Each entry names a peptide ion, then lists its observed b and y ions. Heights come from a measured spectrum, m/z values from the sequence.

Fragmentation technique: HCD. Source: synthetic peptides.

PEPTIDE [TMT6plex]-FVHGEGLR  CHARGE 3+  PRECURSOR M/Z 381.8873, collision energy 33
767.416 (rel. 3) = y7, 668.347 (rel. 10) = y6, 613.366 (rel. 1) = b3, 531.289 (rel. 91) = y5, 476.307 (rel. 97) = b2
474.267 (rel. 13) = y4, 428.729 (rel. 7) = b6 2+, 400.219 (rel. 4) = b5 2+, 384.212 (rel. 1) = y7 2+, 377.239 (rel. 100) = b1
345.224 (rel. 29) = y3, 335.697 (rel. 7) = b4 2+, 334.677 (rel. 17) = y6 2+, 307.187 (rel. 17) = b3 2+, 288.203 (rel. 1) = y2
175.119 (rel. 24) = y1

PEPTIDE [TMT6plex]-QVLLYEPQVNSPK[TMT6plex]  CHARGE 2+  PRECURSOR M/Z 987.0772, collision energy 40
1290.689 (rel. 1) = y9, 1200.683 (rel. 2) = b8, 1127.626 (rel. 2) = y8, 998.583 (rel. 18) = y7, 975.571 (rel. 18) = b6
901.530 (rel. 2) = y6, 846.529 (rel. 20) = b5, 773.472 (rel. 8) = y5, 683.465 (rel. 56) = b4, 674.403 (rel. 17) = y4
570.381 (rel. 86) = b3, 560.361 (rel. 19) = y3, 473.328 (rel. 73) = y2, 457.297 (rel. 84) = b2, 376.276 (rel. 21) = y1
358.229 (rel. 100) = b1

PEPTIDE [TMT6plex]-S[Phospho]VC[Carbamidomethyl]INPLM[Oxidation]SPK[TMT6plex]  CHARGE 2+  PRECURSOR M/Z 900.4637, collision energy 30
1304.690 (rel. 6) = y9, 1093.531 (rel. 5) = b7, 1031.576 (rel. 14) = y7, 917.533 (rel. 37) = y6, 883.395 (rel. 37) = b5
820.480 (rel. 100) = y5, 769.352 (rel. 17) = b4, 707.396 (rel. 8) = y4, 656.268 (rel. 10) = b3, 560.361 (rel. 42) = y3
496.237 (rel. 3) = b2, 473.328 (rel. 82) = y2, 397.169 (rel. 24) = b1, 376.276 (rel. 24) = y1

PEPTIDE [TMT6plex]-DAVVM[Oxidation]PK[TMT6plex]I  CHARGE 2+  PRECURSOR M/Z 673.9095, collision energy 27
1002.622 (rel. 28) = y7, 931.585 (rel. 16) = y6, 832.516 (rel. 44) = y5, 761.406 (rel. 59) = b5, 733.448 (rel. 34) = y4
614.371 (rel. 62) = b4, 608.362 (rel. 78) = b7 2+, 586.413 (rel. 100) = y3, 515.303 (rel. 81) = b3, 489.360 (rel. 3) = y2
416.234 (rel. 34) = b2, 345.197 (rel. 69) = b1

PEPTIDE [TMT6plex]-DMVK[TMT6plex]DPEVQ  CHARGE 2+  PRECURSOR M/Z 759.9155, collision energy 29
1174.634 (rel. 2) = y8, 1047.591 (rel. 5) = b5, 944.525 (rel. 2) = y6, 686.881 (rel. 15) = b8 2+, 637.347 (rel. 31) = b7 2+
575.306 (rel. 4) = b3, 572.825 (rel. 2) = b6 2+, 524.299 (rel. 100) = b5 2+, 476.238 (rel. 4) = b2, 472.240 (rel. 5) = y4
466.786 (rel. 4) = b4 2+, 345.197 (rel. 15) = b1, 246.145 (rel. 3) = y2, 147.076 (rel. 6) = y1

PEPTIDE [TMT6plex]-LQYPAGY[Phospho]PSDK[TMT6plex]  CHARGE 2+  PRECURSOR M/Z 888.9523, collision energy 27
1434.650 (rel. 1) = y10, 1401.629 (rel. 24) = b10, 1306.592 (rel. 13) = y9, 1143.528 (rel. 43) = y8, 1102.517 (rel. 11) = b7
1046.476 (rel. 4) = y7, 975.439 (rel. 11) = y6, 918.417 (rel. 3) = y5, 859.488 (rel. 4) = b6, 802.466 (rel. 11) = b5
731.429 (rel. 2) = b4, 717.829 (rel. 3) = y10 2+, 675.387 (rel. 30) = y4, 653.800 (rel. 3) = y9 2+, 634.376 (rel. 85) = b3
572.268 (rel. 6) = y8 2+, 491.303 (rel. 6) = y2, 471.313 (rel. 58) = b2, 376.276 (rel. 100) = y1, 343.254 (rel. 35) = b1

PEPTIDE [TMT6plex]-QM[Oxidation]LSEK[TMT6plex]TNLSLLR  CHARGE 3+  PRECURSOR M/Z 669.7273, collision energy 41
1389.826 (rel. 12) = y10, 1302.794 (rel. 4) = y9, 1173.752 (rel. 6) = y8, 834.423 (rel. 4) = b5, 816.494 (rel. 27) = y7
803.947 (rel. 8) = b10 2+, 760.431 (rel. 4) = b9 2+, 751.959 (rel. 27) = y11 2+, 715.446 (rel. 25) = y6, 703.889 (rel. 9) = b8 2+
695.417 (rel. 27) = y10 2+, 651.901 (rel. 23) = y9 2+, 646.868 (rel. 5) = b7 2+, 618.348 (rel. 3) = b3, 596.344 (rel. 6) = b6 2+
587.379 (rel. 21) = y8 2+, 505.264 (rel. 9) = b2, 488.319 (rel. 18) = y4, 401.287 (rel. 9) = y3, 358.229 (rel. 61) = b1
288.203 (rel. 8) = y2, 175.119 (rel. 100) = y1